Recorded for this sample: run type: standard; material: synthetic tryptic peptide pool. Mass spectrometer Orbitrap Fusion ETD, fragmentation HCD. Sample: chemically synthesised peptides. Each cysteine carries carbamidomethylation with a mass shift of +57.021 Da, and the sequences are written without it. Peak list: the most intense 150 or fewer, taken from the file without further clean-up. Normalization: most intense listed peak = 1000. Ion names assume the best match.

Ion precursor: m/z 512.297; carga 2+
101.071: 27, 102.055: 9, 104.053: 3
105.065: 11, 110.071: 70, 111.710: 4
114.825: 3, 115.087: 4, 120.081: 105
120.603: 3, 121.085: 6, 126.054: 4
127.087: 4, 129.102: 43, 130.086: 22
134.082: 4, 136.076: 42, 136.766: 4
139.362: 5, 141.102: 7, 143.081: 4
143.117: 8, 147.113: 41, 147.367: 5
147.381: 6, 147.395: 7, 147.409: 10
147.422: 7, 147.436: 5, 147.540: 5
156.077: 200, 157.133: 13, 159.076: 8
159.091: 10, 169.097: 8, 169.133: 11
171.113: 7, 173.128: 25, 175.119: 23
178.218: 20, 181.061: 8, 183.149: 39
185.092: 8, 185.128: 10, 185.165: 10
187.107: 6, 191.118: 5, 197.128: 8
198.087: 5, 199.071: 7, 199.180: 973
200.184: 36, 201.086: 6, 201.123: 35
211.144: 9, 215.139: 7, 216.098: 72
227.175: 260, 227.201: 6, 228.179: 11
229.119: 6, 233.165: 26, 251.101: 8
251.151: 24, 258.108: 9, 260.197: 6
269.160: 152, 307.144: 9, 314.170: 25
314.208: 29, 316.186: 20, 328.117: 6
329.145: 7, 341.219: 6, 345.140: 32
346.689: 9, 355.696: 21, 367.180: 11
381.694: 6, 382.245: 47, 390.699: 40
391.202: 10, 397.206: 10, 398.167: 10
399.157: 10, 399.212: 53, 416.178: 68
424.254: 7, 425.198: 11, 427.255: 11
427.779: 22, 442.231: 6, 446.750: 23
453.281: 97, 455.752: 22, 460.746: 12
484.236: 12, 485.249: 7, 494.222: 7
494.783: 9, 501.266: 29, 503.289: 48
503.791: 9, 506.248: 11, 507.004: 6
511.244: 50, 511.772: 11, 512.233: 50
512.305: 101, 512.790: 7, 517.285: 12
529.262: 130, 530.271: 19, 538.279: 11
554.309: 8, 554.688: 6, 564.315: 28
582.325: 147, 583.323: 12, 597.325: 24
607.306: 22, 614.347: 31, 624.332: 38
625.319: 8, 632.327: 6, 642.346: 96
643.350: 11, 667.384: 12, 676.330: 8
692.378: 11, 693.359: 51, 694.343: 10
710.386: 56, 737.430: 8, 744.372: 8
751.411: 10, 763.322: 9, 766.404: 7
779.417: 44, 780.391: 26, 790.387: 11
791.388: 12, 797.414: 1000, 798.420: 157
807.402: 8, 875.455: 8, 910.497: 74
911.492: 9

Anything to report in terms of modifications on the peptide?
The answer is no.

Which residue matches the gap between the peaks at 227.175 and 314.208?
A residue mass of 87.032, that of serine (S), matches the observed gap of 87.033.

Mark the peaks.
156.08: y1
269.16: y2
382.25: y3
453.28: y4
582.33: y5
710.39: y6
355.70: y6++
797.41: y7
399.21: y7++
910.50: y8
455.75: y8++
227.18: b2
314.21: b3
642.35: b6
251.15: y2-H2O
564.32: y5-H2O
692.38: y6-H2O
693.36: y6-NH3
346.69: y6-H2O++
780.39: y7-NH3
390.70: y7-NH3++
446.75: y8-H2O++
424.25: b4-H2O
624.33: b6-H2O
625.32: b6-NH3
199.18: a2
614.35: a6
503.29: p-H2O++
157.13: internal-AL-CO
173.13: internal-IS-CO
185.13: internal-AL
198.09: internal-SQ-H2O
201.09: internal-EA
201.12: internal-IS
216.10: internal-SQ
258.11: internal-QE
314.17: internal-EAL
329.15: internal-QEA
345.14: internal-SQE
416.18: internal-SQEA
427.26: internal-EALL
442.23: internal-QEAL
101.07: imm. Q
102.06: imm. E
110.07: imm. H
200.18: a2 M+1
228.18: b2 M+1
391.20: y7-NH3++ M+1
503.79: p-H2O++ M+1
583.32: y5 M+1
643.35: b6 M+1
798.42: y7 M+1
911.49: y8 M+1

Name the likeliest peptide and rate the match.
{"LISQEALLH": 0.99}

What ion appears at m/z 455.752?
m/z: 455.752 | Ion: y8++ | Description: the last 8 residues (ISQEALLH), charge 2+

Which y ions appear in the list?
y1, y2, y3, y4, y5, y6, y7 and y8.

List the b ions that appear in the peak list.
b2, b3 and b6.